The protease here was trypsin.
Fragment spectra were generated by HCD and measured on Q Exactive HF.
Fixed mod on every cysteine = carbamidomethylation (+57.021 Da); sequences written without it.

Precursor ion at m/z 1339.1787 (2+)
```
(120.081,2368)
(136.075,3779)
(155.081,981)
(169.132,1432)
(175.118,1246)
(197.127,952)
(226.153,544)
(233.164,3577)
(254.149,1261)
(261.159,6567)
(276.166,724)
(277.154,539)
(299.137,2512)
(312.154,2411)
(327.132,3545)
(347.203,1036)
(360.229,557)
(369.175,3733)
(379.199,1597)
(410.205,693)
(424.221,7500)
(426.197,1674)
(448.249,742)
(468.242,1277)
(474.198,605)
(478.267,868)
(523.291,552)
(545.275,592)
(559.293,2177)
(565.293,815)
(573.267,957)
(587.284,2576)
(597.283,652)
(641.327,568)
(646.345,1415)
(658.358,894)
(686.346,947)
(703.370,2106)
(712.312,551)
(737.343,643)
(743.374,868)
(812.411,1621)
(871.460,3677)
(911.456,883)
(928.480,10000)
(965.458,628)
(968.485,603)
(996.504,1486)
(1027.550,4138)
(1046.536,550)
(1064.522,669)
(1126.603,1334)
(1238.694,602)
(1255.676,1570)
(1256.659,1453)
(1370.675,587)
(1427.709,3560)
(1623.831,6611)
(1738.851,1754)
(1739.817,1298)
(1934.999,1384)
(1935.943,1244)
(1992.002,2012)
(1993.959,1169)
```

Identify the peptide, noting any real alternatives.
FIYYVGPVDPVGDEVVGPAGPTTATR, probability 0.99

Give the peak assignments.
| m/z | ion |
|---|---|
| 928.480 | y10 |
| 424.221 | b3 |
| 1623.831 | y17 |
| 261.159 | b2 |
| 1027.550 | y11 |
| 136.075 | imm(Y) |
| 369.175 | int GPVD |
| 871.460 | y9 |
| 233.164 | a2 |
| 1427.709 | y15 |
| 327.132 | int YY |
| 587.284 | b4 |
| 299.137 | int YY-28 |
| 312.154 | int PVD |
| 120.081 | imm(F) |
| 559.293 | a4 |
| 703.370 | y7 |
| 1992.002 | y21 |
| 1738.851 | y18 |
| 426.197 | int YYV |
| 812.411 | y17(2+) |
| 996.504 | y21(2+) |
| 169.132 | int PV-28 |
| 646.345 | y6 |
| 254.149 | int VGP |
| 175.118 | y1 |
| 347.203 | y3 |
| 155.081 | int GP |
| 197.127 | int PV |
| 686.346 | b5 |
| 658.358 | a5 |
| 911.456 | y10-17 |
| 743.374 | b6 |
| 565.293 | int PVDPVG |
| 448.249 | y4 |
| 276.166 | y2 |
| 597.283 | int PVGDEV |
| 1370.675 | y14 |
| 277.154 | int IY |

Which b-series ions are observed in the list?
b2, b3, b4, b5 and b6.

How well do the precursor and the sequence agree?
The m/z calculates to 1339.1790, so the error is -0.3 ppm.

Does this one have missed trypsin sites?
None.